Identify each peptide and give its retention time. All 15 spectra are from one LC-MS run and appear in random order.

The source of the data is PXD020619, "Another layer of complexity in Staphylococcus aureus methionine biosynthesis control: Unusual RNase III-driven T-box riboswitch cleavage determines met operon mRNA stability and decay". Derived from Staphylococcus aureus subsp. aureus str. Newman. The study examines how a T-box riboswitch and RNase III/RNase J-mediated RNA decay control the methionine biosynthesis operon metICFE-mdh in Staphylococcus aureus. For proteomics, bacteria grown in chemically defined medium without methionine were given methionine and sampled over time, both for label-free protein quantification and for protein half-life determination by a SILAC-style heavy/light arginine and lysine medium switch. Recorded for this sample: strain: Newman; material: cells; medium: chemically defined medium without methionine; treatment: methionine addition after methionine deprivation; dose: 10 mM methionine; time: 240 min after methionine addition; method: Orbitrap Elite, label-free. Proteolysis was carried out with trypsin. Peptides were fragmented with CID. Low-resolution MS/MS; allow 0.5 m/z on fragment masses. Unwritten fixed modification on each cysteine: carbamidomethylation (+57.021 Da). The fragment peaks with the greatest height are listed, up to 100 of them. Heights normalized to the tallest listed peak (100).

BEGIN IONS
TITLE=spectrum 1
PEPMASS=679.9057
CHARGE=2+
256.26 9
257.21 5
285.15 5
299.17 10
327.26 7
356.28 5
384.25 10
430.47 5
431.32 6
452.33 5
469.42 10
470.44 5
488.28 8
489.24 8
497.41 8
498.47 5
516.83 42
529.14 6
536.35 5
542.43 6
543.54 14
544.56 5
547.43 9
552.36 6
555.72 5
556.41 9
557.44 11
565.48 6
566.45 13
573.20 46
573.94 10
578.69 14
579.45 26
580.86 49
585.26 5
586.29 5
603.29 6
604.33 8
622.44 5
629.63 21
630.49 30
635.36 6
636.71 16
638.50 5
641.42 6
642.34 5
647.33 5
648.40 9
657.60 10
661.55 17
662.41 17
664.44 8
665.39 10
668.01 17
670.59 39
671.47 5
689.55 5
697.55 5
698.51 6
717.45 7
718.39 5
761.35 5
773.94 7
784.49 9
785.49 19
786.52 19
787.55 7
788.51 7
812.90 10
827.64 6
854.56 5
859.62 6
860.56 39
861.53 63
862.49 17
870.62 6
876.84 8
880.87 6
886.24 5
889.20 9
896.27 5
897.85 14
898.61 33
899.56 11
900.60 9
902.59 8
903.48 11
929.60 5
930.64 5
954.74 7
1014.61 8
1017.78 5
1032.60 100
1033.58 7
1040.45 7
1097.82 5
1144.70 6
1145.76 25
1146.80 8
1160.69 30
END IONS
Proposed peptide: VVGAPFIKVEATK
How sure: 0.99
Matched peaks:
256.26 b3
299.17 a4
327.26 b4
516.83 y9++
547.43 y5
580.86 y11++
630.49 y12++
670.59 parent-H2O++
1014.61 y9-H2O
1032.60 y9
1033.58 y9 M+1
1160.69 y11
Retention time: 60.8 min

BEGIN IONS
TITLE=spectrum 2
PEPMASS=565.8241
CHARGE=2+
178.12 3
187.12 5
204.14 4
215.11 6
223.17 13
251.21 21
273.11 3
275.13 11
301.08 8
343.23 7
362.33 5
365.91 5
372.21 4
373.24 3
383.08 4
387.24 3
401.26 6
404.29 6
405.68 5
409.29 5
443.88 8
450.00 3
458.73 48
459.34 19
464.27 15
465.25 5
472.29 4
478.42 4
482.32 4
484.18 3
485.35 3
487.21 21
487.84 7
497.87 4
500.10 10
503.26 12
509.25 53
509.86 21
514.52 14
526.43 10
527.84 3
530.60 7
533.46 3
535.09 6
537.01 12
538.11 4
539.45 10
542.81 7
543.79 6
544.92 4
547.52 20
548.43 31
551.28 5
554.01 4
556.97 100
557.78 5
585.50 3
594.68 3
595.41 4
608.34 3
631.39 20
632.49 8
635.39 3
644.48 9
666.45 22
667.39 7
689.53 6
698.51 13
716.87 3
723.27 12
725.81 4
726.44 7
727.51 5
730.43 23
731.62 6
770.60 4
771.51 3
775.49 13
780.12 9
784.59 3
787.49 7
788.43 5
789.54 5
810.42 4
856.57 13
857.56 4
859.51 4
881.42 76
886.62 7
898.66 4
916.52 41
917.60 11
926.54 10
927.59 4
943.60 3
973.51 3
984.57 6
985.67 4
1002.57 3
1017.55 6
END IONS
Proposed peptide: LTGEVKVEGAK
How sure: 0.98
Matched peaks:
187.12 a2
215.11 b2
275.13 y3
401.26 b4
404.29 y4
458.73 y9++
472.29 a5
482.32 b5-H2O
485.35 y5-H2O
503.26 y5
509.25 y10++
556.97 parent-H2O++
631.39 y6
632.49 y6 M+1
730.43 y7
731.62 y7 M+1
856.57 b8
857.56 b8 M+1
859.51 y8
916.52 y9
917.60 y9 M+1
984.57 b10
985.67 b10 M+1
1017.55 y10
Retention time: 18.3 min

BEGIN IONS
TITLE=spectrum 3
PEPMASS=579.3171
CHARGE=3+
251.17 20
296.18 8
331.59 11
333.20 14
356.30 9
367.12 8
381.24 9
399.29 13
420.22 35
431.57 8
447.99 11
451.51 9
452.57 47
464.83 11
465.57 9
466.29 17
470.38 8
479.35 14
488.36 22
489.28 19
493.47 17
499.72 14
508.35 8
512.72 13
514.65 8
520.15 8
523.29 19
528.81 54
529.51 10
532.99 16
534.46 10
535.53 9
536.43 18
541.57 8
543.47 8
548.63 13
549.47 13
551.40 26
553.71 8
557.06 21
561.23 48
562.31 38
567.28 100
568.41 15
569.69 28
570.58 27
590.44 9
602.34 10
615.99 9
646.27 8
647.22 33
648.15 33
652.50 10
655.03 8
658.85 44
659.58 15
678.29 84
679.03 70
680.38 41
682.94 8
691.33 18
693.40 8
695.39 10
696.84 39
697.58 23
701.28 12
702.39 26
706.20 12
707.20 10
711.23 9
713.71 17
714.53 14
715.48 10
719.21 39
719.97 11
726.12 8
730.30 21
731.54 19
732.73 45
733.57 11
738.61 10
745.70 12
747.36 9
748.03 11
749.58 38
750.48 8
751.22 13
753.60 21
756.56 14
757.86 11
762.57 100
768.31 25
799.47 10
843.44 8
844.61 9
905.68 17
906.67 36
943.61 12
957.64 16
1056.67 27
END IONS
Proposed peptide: KNIPFDELVLFSSAR
How sure: 0.99
Matched peaks:
333.20 y3
356.30 b3
420.22 y4
479.35 b8++
528.81 b9++
567.28 y5
568.41 y5 M+1
658.85 b11++
680.38 y6
693.40 b12-H2O++
702.39 b12++
747.36 y13++
957.64 b8
1056.67 b9
Retention time: 109.8 min

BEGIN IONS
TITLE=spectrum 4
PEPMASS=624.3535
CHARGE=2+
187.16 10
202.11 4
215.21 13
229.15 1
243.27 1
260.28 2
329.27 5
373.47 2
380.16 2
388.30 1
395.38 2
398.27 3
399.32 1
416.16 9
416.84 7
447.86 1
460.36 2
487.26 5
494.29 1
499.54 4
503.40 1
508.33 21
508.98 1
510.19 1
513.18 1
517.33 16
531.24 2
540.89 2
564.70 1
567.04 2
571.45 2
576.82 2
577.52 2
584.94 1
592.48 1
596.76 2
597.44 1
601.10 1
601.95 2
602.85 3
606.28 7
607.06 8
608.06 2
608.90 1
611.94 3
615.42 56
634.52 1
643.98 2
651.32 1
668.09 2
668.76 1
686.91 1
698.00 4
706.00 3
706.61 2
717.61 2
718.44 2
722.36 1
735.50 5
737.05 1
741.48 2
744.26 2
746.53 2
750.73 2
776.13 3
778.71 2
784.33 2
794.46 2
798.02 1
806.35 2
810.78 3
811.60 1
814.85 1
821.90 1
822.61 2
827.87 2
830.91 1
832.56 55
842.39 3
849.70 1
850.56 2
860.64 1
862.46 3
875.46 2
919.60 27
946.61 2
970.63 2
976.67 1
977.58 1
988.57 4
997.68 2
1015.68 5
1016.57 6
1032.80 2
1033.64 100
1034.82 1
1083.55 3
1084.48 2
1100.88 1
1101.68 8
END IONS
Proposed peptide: TINSPTFNIIK
How sure: 0.99
Matched peaks:
187.16 a2
215.21 b2
329.27 b3
398.27 b4-H2O
416.16 b4
416.84 y7++
487.26 y4
508.33 y9-H2O++
517.33 y9++
615.42 parent-H2O++
735.50 y6
832.56 y7
919.60 y8
988.57 b9
1015.68 y9-H2O
1016.57 y9-NH3
1033.64 y9
1034.82 y9 M+1
1083.55 b10-H2O
1084.48 b10-H2O M+1
1101.68 b10
Retention time: 75.0 min

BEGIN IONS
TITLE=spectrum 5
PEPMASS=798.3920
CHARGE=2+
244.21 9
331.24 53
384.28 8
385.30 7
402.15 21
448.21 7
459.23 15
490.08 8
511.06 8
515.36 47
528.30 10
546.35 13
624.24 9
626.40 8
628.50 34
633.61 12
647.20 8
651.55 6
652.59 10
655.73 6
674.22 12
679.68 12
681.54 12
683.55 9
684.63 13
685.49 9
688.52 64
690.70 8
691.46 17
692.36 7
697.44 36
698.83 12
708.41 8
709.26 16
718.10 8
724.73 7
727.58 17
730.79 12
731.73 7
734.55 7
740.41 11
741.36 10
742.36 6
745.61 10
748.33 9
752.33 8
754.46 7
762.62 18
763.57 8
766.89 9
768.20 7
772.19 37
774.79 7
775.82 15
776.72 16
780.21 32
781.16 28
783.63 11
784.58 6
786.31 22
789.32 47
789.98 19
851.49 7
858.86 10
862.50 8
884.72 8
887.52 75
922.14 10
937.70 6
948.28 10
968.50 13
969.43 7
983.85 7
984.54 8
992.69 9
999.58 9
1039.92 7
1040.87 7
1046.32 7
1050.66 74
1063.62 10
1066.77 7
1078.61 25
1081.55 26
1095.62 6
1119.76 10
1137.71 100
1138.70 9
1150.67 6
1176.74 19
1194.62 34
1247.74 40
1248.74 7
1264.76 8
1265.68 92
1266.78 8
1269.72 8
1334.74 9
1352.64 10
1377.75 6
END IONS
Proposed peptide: SDQQSYCVLIASPK
How sure: 0.99
Matched peaks:
244.21 y2
331.24 y3 or b3
384.28 y4-H2O
459.23 b4
515.36 y5
528.30 b5-H2O
546.35 b5
628.50 y6
633.61 y11++
697.44 y12++
709.26 b6
727.58 y7
789.32 parent-H2O++
851.49 b7-H2O
887.52 y8
968.50 b8
969.43 b8 M+1
1050.66 y9
1063.62 b9-H2O
1081.55 b9
1137.71 y10
1138.70 y10 M+1
1194.62 b10
1247.74 b11-H2O or y11-H2O
1265.68 y11 or b11
1334.74 b12-H2O
1352.64 b12
Retention time: 71.0 min

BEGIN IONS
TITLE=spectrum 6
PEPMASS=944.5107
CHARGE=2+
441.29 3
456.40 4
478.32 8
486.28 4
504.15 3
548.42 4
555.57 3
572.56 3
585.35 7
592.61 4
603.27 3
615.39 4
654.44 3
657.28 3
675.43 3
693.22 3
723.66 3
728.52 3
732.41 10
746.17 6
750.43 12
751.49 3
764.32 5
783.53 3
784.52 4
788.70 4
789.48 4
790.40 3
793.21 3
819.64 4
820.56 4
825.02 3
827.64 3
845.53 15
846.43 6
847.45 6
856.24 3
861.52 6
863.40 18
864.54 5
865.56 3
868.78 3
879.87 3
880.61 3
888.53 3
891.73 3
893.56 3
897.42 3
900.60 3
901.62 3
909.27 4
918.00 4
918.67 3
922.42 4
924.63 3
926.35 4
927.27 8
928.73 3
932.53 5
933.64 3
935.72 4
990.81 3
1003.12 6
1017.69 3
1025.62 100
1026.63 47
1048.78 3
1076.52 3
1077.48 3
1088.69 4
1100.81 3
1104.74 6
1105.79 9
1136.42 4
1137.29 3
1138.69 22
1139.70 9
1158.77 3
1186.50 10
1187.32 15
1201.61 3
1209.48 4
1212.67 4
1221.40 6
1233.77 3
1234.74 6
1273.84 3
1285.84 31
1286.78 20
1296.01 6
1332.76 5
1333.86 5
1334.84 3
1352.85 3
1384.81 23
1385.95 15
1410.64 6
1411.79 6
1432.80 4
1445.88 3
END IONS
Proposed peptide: GMDTVVFIPSIIHPSFK
How sure: 0.90
Matched peaks:
478.32 y4
486.28 b5-H2O
504.15 b5
585.35 b6-H2O
603.27 b6
615.39 y5
728.52 y6
732.41 b7-H2O
750.43 b7
751.49 b7 M+1
845.53 b8-H2O
846.43 b8-H2O M+1
863.40 b8
864.54 b8 M+1
1025.62 y9
1026.63 y9 M+1
1138.69 y10
1139.70 y10 M+1
1285.84 y11
1286.78 y11 M+1
1384.81 y12
1385.95 y12 M+1
Retention time: 122.6 min

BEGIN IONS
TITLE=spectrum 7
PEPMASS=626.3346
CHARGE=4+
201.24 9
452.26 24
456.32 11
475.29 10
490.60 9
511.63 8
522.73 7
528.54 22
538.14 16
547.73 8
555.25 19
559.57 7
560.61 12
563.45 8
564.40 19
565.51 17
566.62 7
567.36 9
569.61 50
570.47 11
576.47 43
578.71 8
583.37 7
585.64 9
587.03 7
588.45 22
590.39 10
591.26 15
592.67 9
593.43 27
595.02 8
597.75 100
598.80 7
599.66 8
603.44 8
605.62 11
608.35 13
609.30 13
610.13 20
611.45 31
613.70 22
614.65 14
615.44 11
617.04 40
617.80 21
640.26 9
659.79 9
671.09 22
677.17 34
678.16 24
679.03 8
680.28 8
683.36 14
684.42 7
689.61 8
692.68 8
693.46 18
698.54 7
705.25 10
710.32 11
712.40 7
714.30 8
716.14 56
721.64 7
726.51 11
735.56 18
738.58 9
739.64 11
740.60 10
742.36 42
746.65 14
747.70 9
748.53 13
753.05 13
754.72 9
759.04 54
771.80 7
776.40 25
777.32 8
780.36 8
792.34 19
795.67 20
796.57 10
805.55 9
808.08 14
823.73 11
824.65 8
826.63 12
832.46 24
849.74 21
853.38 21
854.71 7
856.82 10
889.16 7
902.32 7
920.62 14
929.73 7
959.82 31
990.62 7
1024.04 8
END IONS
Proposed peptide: DLKVEGYDLDHVKVDSTLQSLK
How sure: 0.99
Matched peaks:
456.32 b4
475.29 y4
567.36 b5-H2O
576.47 b15+++
588.45 y5
609.30 y11++
689.61 y6
716.14 y19+++
735.56 y13++
759.04 y20+++
776.40 y7
777.32 y7 M+1
805.55 b7
849.74 y15++
959.82 y17++
990.62 y9
1024.04 y18++
Retention time: 95.5 min

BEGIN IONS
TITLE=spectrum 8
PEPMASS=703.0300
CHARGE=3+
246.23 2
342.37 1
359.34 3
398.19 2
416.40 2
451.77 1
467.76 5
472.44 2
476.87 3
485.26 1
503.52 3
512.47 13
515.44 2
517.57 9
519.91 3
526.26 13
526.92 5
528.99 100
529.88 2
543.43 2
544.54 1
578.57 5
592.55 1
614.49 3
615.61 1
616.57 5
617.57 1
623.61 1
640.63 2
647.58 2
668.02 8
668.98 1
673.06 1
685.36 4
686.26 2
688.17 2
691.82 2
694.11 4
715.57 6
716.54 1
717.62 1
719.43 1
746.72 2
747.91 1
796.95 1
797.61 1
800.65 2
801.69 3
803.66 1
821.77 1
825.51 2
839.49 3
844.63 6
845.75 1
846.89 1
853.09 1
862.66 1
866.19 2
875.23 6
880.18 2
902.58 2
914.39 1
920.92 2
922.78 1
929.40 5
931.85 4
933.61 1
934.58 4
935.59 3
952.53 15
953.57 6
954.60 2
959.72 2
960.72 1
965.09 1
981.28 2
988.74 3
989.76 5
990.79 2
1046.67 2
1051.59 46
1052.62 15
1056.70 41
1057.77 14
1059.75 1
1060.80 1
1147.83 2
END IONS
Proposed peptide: SYMDRGELVPDEVTVGIVK
How sure: 0.99
Matched peaks:
359.34 y3
416.40 y4
476.87 b8++
517.57 b9-H2O++
519.91 y10-H2O++
526.26 b9++
528.99 y10++
578.57 y11++
616.57 y6
617.57 y6 M+1
715.57 y7
716.54 y7 M+1
839.49 b7
844.63 y8
845.75 y8 M+1
875.23 b16++
934.58 b8-H2O
935.59 b8-H2O M+1
952.53 b8
953.57 b8 M+1
1051.59 b9
1052.62 b9 M+1
1056.70 y10
1057.77 y10 M+1
Retention time: 97.1 min

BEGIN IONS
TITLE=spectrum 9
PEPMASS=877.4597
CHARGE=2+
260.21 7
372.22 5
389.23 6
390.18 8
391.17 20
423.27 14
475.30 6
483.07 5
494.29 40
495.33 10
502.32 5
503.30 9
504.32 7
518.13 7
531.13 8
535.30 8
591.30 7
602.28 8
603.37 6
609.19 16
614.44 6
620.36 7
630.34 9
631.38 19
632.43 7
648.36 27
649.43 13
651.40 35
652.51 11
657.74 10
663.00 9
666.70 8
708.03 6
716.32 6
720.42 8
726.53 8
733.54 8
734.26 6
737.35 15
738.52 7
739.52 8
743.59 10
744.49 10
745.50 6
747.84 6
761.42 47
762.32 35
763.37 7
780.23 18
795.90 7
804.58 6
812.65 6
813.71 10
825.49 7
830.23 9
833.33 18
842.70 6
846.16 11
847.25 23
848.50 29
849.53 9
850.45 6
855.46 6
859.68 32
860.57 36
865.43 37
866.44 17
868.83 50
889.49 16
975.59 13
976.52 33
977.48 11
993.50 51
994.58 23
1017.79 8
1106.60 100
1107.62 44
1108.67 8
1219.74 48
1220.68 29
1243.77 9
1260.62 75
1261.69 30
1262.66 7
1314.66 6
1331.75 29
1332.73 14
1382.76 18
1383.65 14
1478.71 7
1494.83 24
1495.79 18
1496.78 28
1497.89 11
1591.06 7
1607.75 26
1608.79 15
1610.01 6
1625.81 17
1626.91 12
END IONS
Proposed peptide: KENYLLQQQDAYIK
How sure: 0.99
Matched peaks:
260.21 y2
372.22 b3
423.27 y3
494.29 y4
495.33 y4 M+1
518.13 b4-NH3
535.30 b4
591.30 y5-H2O
609.19 y5
620.36 a5
630.34 b5-H2O
631.38 b5-NH3
632.43 b5-NH3 M+1
648.36 b5
649.43 b5 M+1
720.42 y6-NH3
733.54 a6
737.35 y6
738.52 y6 M+1
747.84 b12++
761.42 b6
813.71 y13++
865.43 y7
866.44 y7 M+1
868.83 parent-H2O++
889.49 b7
976.52 y8-NH3
977.48 y8-NH3 M+1
993.50 y8
994.58 y8 M+1
1106.60 y9
1107.62 y9 M+1
1219.74 y10
1220.68 y10 M+1
1260.62 b10
1261.69 b10 M+1
1314.66 b11-NH3
1331.75 b11
1332.73 b11 M+1
1382.76 y11
1383.65 y11 M+1
1478.71 y12-H2O
1494.83 b12
1495.79 b12 M+1
1496.78 y12
1497.89 y12 M+1
1607.75 b13
1625.81 y13
1626.91 y13 M+1
Retention time: 56.9 min

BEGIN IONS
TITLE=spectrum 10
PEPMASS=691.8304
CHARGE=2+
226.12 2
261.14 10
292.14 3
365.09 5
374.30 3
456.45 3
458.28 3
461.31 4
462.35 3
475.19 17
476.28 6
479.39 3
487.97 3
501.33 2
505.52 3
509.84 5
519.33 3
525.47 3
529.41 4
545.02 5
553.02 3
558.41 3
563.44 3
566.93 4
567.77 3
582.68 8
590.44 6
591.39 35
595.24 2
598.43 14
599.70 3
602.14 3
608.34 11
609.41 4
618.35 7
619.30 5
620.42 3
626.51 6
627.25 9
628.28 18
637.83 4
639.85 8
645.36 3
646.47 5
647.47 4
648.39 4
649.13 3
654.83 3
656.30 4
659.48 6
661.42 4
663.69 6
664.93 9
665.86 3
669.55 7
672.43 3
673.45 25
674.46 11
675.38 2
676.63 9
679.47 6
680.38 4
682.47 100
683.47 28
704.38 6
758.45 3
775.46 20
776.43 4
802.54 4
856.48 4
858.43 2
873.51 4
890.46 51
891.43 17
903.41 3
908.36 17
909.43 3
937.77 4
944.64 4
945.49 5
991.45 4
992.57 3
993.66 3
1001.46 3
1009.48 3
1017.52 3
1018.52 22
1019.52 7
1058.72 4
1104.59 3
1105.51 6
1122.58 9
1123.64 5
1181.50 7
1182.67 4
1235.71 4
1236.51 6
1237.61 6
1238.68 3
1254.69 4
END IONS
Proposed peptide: SNYKDANDTINK
How sure: 0.99
Matched peaks:
261.14 y2
365.09 b3
374.30 y3
458.28 y4-NH3
475.19 y4 or b4-H2O
591.39 y10++ or b5-NH3
608.34 b5
609.41 b5 M+1
682.47 parent-H2O++
704.38 y6
775.46 y7
890.46 y8
908.36 b8
909.43 b8 M+1
991.45 b9-H2O
992.57 b9-H2O M+1
1001.46 y9-NH3
1009.48 b9
1018.52 y9
1019.52 y9 M+1
1104.59 b10-H2O
1105.51 b10-NH3
1122.58 b10
1123.64 b10 M+1
1181.50 y10
1182.67 y10 M+1
1236.51 b11
1237.61 b11 M+1
Retention time: 13.5 min

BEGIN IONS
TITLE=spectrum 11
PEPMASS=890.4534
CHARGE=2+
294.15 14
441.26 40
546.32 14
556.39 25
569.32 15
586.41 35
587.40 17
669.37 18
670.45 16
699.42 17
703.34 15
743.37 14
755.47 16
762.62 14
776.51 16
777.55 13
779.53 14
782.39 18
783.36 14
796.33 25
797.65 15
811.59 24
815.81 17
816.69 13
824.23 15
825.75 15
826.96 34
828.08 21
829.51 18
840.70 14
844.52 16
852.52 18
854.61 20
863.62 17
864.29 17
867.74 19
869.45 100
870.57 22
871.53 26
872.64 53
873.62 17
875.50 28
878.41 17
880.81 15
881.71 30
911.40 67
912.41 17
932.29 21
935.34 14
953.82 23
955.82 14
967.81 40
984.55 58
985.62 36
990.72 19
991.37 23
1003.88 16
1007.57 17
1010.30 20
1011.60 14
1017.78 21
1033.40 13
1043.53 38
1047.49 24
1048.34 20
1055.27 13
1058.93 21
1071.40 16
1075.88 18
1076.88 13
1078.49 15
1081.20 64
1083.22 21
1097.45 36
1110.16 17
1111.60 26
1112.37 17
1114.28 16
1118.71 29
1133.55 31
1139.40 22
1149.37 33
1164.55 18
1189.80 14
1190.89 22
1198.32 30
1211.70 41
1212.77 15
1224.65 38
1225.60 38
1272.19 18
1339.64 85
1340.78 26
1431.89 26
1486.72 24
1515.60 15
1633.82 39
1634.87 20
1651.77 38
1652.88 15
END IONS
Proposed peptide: KGYGYNIDSLLDFFK
How sure: 0.99
Matched peaks:
294.15 y2
441.26 y3
556.39 y4 or b10++
569.32 b5
669.37 y5
782.39 y6
796.33 b7
869.45 y7
870.57 y7 M+1
881.71 parent-H2O++
911.40 b8
912.41 b8 M+1
984.55 y8
985.62 y8 M+1
1097.45 y9
1111.60 b10
1211.70 y10
1212.77 y10 M+1
1224.65 b11
1339.64 b12
1340.78 b12 M+1
1486.72 b13
1633.82 b14
1634.87 b14 M+1
1651.77 y14
1652.88 y14 M+1
Retention time: 136.7 min

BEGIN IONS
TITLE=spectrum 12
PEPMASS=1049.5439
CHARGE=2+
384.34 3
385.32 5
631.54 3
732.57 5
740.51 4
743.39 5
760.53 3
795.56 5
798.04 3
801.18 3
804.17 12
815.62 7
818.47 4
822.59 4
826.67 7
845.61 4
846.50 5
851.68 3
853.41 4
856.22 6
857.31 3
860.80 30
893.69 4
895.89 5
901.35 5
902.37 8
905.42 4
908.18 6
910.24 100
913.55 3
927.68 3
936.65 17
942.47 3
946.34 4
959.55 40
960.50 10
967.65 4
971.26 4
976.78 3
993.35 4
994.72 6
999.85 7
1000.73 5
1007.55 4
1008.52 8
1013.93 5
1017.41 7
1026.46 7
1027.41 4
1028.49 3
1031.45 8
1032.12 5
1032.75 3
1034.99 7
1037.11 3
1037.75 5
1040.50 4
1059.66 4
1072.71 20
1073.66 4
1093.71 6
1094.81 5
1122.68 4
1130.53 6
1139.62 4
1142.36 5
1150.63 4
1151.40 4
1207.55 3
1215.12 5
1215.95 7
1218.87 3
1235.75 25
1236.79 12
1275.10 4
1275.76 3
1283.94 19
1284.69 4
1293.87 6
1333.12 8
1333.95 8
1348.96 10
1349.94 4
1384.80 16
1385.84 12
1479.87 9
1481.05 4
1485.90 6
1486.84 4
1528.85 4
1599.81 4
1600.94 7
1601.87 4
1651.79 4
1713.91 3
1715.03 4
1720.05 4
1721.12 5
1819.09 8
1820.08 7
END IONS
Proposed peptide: LLGYGDMLYLGSGMNKPIR
How sure: 0.99
Matched peaks:
385.32 y3
798.04 y14++
815.62 y7
902.37 y8
936.65 y17++
959.55 y9
960.50 y9 M+1
1008.52 b9-H2O
1072.71 y10
1073.66 y10 M+1
1139.62 b10
1235.75 y11
1236.79 y11 M+1
1348.96 y12
1349.94 y12 M+1
1479.87 y13
1481.05 y13 M+1
1713.91 b16
1715.03 b16 M+1
Retention time: 107.5 min

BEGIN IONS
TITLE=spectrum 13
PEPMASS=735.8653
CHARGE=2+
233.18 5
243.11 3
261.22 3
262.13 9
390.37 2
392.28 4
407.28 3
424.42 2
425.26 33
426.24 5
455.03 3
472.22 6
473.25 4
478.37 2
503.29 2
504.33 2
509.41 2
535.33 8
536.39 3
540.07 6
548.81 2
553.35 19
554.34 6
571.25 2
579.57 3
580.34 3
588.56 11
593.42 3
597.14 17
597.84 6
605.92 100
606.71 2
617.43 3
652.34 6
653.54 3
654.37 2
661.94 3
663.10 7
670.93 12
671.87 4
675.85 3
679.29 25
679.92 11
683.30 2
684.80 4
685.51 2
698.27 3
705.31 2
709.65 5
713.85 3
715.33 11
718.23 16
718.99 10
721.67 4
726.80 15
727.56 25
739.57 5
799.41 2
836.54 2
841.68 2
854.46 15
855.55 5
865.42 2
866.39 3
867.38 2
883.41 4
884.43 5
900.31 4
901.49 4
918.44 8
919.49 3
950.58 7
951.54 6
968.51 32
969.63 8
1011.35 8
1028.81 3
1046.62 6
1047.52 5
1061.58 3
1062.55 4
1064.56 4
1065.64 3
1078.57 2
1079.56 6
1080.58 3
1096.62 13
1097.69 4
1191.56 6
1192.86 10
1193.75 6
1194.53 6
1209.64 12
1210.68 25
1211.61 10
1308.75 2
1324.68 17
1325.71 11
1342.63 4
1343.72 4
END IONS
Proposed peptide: LFNQNDSVKYDK
How sure: 0.99
Matched peaks:
233.18 a2
243.11 b2-H2O
261.22 b2
262.13 y2
407.28 y3-H2O
425.26 y3
426.24 y3 M+1
503.29 b4
535.33 y4-H2O
553.35 y4
554.34 y4 M+1
605.92 y10++
617.43 b5
652.34 y5
679.29 y11++
715.33 b6-NH3
726.80 parent-H2O++
836.54 y7-H2O
854.46 y7
855.55 y7 M+1
918.44 b8
919.49 b8 M+1
950.58 y8-H2O
968.51 y8
969.63 y8 M+1
1046.62 b9
1047.52 b9 M+1
1078.57 y9-H2O
1079.56 y9-NH3
1080.58 y9-NH3 M+1
1096.62 y9
1097.69 y9 M+1
1191.56 b10-H2O
1209.64 b10
1210.68 y10
1211.61 y10 M+1
1324.68 b11
1325.71 b11 M+1
Retention time: 34.4 min

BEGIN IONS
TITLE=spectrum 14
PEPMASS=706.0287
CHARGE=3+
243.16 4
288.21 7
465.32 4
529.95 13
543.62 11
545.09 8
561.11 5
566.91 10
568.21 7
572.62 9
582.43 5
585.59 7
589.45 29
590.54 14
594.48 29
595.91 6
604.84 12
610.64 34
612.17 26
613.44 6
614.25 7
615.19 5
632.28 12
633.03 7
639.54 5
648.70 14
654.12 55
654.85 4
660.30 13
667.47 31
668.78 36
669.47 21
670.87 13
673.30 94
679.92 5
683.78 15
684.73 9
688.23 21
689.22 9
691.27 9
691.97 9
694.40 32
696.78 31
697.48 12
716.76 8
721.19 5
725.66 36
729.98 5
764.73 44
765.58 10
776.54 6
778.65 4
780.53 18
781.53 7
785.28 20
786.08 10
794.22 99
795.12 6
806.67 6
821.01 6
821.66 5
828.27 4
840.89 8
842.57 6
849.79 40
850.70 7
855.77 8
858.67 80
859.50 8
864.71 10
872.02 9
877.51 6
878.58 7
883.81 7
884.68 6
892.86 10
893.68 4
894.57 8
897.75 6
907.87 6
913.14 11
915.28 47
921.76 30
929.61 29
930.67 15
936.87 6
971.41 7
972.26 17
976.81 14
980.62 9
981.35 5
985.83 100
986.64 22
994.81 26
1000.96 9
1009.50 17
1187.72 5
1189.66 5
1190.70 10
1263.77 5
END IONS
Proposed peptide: VGMIEHLNHRPQDLSGGQK
How sure: 0.99
Matched peaks:
288.21 b3
465.32 y9++
529.95 y14+++
543.62 y10++
589.45 y6
590.54 y6 M+1
594.48 b10++
610.64 y16+++
612.17 y11++
654.12 y17+++
667.47 b6
668.78 y12++
673.30 y18+++
725.66 y13++
764.73 b13++
780.53 b7
781.53 b7 M+1
794.22 y14++
821.01 b14++
855.77 b15-H2O++
858.67 y15++
864.71 b15++
877.51 b8-NH3
894.57 b8
915.28 y16++
921.76 b17++
929.61 y9
930.67 y9 M+1
976.81 b18-H2O++
980.62 y17++
985.83 b18++
1009.50 y18++
1187.72 b10
Retention time: 37.9 min

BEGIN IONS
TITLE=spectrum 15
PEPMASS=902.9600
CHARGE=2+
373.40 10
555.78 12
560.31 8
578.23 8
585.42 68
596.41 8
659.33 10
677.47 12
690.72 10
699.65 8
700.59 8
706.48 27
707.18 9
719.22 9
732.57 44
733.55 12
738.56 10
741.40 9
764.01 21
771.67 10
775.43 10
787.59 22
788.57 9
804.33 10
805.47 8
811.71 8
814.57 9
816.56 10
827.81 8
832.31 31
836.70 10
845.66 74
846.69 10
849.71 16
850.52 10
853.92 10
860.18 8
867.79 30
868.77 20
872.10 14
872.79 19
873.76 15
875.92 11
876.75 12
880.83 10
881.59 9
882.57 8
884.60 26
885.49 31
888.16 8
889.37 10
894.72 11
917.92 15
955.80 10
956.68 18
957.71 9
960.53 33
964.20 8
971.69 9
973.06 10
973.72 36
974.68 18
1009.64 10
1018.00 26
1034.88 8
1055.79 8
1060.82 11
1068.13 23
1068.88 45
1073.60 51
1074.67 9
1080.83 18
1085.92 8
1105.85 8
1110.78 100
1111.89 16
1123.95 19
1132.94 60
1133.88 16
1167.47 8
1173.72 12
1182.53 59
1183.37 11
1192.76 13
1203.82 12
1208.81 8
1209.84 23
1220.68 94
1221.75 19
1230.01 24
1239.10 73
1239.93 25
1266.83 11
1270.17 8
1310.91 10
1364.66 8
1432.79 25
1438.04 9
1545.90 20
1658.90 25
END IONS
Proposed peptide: DYDTTVHQLFPDLIK
How sure: 0.99
Matched peaks:
373.40 y3
585.42 y5
596.41 b5
677.47 b6-H2O
706.48 y12++
732.57 y6
733.55 y6 M+1
764.01 y13++
845.66 y7
846.69 y7 M+1
956.68 y8-NH3
957.71 y8-NH3 M+1
960.53 b8
973.72 y8
974.68 y8 M+1
1055.79 b9-H2O
1073.60 b9
1074.67 b9 M+1
1110.78 y9
1111.89 y9 M+1
1209.84 y10
1220.68 b10
1221.75 b10 M+1
1310.91 y11
1432.79 b12
1545.90 b13
1658.90 b14
Retention time: 124.0 min